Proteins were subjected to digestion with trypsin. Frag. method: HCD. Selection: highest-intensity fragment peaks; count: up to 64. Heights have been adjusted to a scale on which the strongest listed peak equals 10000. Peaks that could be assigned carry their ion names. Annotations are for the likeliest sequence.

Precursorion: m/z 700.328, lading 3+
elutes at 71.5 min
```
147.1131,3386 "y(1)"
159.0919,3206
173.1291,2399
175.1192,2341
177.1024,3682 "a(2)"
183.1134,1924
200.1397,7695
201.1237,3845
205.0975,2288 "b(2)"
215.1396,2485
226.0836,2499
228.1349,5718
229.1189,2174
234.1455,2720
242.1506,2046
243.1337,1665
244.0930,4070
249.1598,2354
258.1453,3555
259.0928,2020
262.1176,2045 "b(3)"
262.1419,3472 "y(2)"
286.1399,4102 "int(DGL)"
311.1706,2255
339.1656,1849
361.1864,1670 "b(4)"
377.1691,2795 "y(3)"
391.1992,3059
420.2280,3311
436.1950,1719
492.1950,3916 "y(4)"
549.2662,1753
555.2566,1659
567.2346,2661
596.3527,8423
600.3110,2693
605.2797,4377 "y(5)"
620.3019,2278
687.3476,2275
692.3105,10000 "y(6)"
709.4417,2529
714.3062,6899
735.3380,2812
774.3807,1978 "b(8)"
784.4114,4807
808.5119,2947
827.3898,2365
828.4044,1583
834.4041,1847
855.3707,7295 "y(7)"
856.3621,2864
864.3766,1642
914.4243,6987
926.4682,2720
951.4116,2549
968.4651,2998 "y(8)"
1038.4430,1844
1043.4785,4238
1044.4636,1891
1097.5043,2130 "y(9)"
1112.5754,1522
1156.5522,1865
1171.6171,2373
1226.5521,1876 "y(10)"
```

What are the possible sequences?
GFGVDGLQVEELYSLDDDK - 90%